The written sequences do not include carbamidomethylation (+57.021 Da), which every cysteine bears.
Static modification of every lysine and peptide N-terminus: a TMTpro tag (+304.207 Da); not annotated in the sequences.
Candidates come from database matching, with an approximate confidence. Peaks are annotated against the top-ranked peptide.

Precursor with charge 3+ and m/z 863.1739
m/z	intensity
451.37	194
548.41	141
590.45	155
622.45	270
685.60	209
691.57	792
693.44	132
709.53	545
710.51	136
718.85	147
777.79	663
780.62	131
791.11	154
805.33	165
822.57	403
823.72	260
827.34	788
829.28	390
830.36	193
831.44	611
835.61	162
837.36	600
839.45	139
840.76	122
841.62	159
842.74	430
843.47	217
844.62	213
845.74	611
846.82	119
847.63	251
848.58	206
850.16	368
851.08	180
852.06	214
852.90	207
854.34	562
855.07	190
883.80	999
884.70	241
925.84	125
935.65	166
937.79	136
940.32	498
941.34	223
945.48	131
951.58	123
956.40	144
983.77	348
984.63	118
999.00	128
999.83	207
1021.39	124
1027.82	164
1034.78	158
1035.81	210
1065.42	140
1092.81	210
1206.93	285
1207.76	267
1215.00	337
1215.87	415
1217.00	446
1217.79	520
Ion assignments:
m/z 451.37: y1 +K
m/z 622.45: y3 +GN
m/z 709.53: y4 +S
m/z 822.57: y5 +I
m/z 935.65: y6 +I
m/z 1034.78: y7 +V
m/z 1206.93: y9 +GD
m/z 937.79: b3 +SLK
m/z 590.45: b5++ +EI
m/z 691.57: b7++ +SD
m/z 777.79: b9++ +GD
m/z 827.34: b10++ +V
m/z 883.80: b11++ +I
m/z 940.32: b12++ +I
m/z 983.77: b13++ +S
m/z 548.41: y2-NH3
m/z 710.51: y4 13C
m/z 823.72: y5 13C
m/z 1207.76: y9 13C
Top candidate: SLKEISDGDVIISGNK
Reliability: very high, 99%
Mods: only the fixed ones | Elemental formula: C95[13C]21H198N22[15N]6O36 | Bond coverage: 9 of 15 | Order not fixed by the main ion series: S1-K3, E4-I5, S6-D7, G8-D9, G14-N15

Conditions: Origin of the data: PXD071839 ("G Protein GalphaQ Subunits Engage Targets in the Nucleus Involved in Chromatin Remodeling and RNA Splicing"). Source organism: Homo sapiens. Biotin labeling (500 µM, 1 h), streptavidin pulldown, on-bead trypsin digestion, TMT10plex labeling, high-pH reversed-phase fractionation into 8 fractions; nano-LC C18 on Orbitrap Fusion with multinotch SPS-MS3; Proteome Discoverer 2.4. Recorded for this sample: strain: HEK293A; material: cells; extract: streptavidin pulldown of biotinylated proteins; multiplexed conditions: Galphaq(Q209L)-TurboID, Galphaq(wild type)-TurboID, TurboID-CaaX control. The protease here was trypsin. Measured on Orbitrap Fusion (CID). Low-resolution MS/MS; allow 0.5 m/z on fragment masses.